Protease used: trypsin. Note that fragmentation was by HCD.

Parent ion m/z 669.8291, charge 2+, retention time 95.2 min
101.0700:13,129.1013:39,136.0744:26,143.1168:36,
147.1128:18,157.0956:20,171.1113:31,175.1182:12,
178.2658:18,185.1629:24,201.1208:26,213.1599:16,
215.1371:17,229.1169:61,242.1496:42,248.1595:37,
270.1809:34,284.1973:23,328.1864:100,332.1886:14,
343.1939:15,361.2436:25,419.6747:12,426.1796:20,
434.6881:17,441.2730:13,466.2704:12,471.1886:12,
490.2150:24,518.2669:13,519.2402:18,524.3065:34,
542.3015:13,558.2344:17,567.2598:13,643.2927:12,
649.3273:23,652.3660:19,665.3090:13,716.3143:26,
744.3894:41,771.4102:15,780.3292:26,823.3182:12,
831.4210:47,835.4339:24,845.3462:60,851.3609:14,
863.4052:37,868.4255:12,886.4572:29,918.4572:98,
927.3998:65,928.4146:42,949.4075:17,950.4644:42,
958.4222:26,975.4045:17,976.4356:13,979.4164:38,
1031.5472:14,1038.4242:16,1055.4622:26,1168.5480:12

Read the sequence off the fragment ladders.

Precursor neutral mass is 1337.644 Da (m/z 669.8291, charge state 2+).

Starting from water plus a proton (19.018), the y series reads from the C-terminus:
y1 147.1128: +128.0950 = K
y3 332.1886: +185.0758 = a gap that could be A + N, or G + Q
y4 518.2669: +186.0783 = W
y5 665.3090: +147.0421 = M(+15.99)
y6 780.3292: +115.0202 = D
y7 927.3998: +147.0706 = F
y8 1055.4622: +128.0624 = Q
y9 1168.5480: +113.0858 = L/I
From the end of the y ladder to the whole peptide (MH+): 170.10 = a gap that could be A + V, or G + L/I

The b ions, taken from the N-terminus, build up from a proton (1.007):
b2 171.1113: +170.1040 = a gap that could be A + V, or G + L/I
b3 284.1973: +113.0860 = L/I

Combined: [170.1040 Da]LQFDM[+15.9949]W[185.0758 Da]K. These steps give only the mass of each gap. Leu and Ile weigh the same, so both are written L.

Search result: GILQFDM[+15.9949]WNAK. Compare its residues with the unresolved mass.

170.1040: GI, 170.106 by calculation
185.0758: NA, 185.080 by calculation
Its calculated mass is 1337.644 Da, and the precursor gives 1337.644.

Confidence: very high
Ions assigned: y1 at 147.1128; y3 at 332.1886; y4 at 518.2669; y5 at 665.3090; y6 at 780.3292; y7 at 927.3998; y8 at 1055.4622; y9 at 1168.5480; b2 at 171.1113; b3 at 284.1973; y1-H2O at 129.1013; y2-NH3 at 201.1208; y7-CH4SO at 863.4052; y8-NH3 at 1038.4242; b5-NH3 at 542.3015; a2 at 143.1168; imm. Q at 101.0700